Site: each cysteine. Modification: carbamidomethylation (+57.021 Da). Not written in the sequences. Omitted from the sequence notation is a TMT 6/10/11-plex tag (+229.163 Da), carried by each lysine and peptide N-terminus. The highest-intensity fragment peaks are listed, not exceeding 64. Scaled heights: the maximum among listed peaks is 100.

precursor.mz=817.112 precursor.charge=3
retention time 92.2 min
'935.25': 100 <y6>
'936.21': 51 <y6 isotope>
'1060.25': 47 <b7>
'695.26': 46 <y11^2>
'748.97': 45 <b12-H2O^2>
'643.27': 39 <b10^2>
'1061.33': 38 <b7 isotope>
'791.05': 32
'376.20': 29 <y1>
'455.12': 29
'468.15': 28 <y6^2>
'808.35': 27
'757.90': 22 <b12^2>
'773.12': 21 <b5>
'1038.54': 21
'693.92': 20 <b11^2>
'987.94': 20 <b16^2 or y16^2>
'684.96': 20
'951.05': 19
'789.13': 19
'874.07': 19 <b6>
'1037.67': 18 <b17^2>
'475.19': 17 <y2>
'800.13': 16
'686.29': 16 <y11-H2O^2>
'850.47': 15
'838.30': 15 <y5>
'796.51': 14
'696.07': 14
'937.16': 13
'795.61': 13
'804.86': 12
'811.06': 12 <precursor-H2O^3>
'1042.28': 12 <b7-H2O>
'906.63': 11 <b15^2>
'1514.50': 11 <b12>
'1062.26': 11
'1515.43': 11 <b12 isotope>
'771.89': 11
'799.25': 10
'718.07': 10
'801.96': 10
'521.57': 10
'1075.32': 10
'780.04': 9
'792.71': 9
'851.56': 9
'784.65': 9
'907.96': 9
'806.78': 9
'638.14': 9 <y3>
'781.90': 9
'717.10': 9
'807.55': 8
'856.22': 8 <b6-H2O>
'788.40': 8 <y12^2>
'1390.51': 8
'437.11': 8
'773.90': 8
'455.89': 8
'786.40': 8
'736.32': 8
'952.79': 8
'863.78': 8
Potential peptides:
- MDVVVTWPGATQPEAYVK, very high
Modifications: only the fixed ones | Bond coverage: 10 of 17 | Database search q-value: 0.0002 | Protein: Polyamine-transporting ATPase 13A2 (Atp13a2, Q9CTG6) | Precursor neutral mass: 2448.314 Da | Order not shown by the fragments: M1-V5, P8-A10, E14-A15

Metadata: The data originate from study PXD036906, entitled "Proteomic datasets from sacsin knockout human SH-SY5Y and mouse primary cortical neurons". Source organism: Mus musculus. Digestion was done with trypsin. Spectra were acquired by CID fragmentation. Fragment tolerance: 0.5 m/z.